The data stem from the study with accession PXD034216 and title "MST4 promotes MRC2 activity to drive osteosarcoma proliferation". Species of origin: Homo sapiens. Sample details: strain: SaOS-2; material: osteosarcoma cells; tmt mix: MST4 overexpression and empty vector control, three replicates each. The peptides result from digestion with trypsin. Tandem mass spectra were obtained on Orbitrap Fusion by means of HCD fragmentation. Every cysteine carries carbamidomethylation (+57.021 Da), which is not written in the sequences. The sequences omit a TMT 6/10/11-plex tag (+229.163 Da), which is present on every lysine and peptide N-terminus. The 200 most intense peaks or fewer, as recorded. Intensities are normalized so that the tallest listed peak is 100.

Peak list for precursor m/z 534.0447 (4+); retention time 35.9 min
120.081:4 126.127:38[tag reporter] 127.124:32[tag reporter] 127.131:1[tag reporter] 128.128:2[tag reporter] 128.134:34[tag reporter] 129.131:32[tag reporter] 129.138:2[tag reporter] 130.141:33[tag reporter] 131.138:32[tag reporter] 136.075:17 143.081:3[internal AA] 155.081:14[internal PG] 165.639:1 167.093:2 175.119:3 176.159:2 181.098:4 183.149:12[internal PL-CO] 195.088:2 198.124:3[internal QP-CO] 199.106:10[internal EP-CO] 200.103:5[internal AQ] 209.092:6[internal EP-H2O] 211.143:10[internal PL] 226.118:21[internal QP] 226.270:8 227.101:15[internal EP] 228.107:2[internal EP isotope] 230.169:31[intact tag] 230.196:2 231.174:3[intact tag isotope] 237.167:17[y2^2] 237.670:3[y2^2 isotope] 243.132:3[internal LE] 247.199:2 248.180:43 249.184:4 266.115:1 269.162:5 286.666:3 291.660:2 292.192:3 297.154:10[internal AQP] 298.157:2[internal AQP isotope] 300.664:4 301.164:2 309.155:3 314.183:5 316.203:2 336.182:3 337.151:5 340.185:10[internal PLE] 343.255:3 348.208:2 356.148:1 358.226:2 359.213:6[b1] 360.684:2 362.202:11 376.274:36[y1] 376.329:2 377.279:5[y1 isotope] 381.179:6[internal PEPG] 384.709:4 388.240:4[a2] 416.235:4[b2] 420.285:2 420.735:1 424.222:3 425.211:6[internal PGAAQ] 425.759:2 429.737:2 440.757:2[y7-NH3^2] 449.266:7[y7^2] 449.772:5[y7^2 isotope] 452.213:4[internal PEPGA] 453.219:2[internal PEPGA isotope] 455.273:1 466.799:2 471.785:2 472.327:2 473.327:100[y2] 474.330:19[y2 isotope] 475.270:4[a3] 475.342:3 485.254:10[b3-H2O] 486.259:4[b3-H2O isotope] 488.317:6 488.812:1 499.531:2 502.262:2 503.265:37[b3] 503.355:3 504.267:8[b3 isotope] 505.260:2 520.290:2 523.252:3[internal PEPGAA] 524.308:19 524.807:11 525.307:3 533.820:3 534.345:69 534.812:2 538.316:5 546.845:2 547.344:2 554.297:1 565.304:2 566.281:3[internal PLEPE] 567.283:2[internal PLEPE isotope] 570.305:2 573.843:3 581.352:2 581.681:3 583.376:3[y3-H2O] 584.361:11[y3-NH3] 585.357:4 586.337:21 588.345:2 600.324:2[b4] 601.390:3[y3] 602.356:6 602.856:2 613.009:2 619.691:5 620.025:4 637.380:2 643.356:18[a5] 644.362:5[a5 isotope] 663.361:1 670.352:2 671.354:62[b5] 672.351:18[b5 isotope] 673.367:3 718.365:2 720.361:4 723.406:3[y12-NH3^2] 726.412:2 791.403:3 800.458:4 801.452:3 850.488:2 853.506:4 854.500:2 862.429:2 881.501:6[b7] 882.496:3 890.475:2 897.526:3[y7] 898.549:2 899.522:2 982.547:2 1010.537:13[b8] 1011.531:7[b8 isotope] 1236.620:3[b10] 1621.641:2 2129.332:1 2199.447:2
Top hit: EGSPAPLEPEPGAAQPK, probability 0.99
Formula: C89[13C]8H155N21[15N]2O30; Calculated mass: 2132.1519 Da; Mass error: -1.0 ppm; Explained intensity: 66%; Backbone bonds with an ion: 11 of 16; Source protein: Forkhead box protein K2 (FOXK2, Q01167); Protein's organism: Homo sapiens; Precursor neutral mass: 2132.150 Da; Residues the ladder does not order: P6-L7, P9-E10, P11-A14